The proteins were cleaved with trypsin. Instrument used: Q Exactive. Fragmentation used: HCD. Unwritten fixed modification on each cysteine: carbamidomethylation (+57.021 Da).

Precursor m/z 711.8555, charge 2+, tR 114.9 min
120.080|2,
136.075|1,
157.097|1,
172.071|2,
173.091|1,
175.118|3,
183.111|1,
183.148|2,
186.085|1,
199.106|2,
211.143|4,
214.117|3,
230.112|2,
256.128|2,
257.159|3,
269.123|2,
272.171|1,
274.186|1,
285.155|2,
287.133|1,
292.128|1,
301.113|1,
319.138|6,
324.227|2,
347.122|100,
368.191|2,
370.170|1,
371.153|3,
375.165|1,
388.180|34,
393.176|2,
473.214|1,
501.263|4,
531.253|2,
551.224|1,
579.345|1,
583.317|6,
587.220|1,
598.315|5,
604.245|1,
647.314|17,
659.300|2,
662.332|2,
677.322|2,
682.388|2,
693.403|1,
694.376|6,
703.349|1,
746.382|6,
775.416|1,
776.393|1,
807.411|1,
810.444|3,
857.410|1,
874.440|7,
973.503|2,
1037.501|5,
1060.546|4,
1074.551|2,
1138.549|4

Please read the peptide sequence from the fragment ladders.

With a charge of 2+, the precursor at m/z 711.8555 amounts to 1421.696 Da as a neutral molecule.

Beginning at water plus a proton (19.018), read the y ions from the C-terminus:
y1 175.118: +156.100 = R
y2 274.186: +99.068 = V
y? 647.314: +373.128 = an unresolved gap
y? 746.382: +99.068 = V
y? 874.440: +128.058 = Q
y? 1037.501: +163.061 = Y
y? 1138.549: +101.048 = T
From the last y ion to the whole peptide (MH+): 284.15 = a gap, perhaps Q + R

b series, N-terminal end first, starting from the mass of a proton (1.007):
b? 157.097: +156.090 = a gap, perhaps R, or G + V
b? 214.117: +57.020 = G
b? 285.155: +71.038 = A
b? 677.322: +392.167 = an unresolved gap
b? 776.393: +99.071 = V

Sequence with mass gaps: [156.090]GATYQV[373.128]VR.

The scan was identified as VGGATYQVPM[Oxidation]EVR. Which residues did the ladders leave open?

Gap 156.090 -> VG (156.090)
Gap 373.128 -> PM[Oxidation]E (373.131)
Total: 1421.697 Da calculated, 1421.696 Da from the precursor.

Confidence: confident
Fragment annotation: 647.314 (y5), 874.440 (y7), 746.382 (y6), 583.317 (y5-CH4SO), 1037.501 (y8), 1138.549 (y9), 214.117 (b3), 257.159 (y2-NH3), 810.444 (y7-CH4SO), 175.118 (y1), 973.503 (y8-CH4SO), 368.191 (b5-H2O), 230.112 (internal GAT), 1074.551 (y9-CH4SO), 285.155 (b4), 682.388 (y6-CH4SO), 531.253 (b6-H2O), 677.322 (b7), 393.176 (internal TYQ), 274.186 (y2), 136.075 (immonium Y), 375.165 (internal TYQ-H2O), 287.133 (internal GGAT), 157.097 (b2), 857.410 (y7-NH3), 776.393 (b8), 186.085 (internal GGA)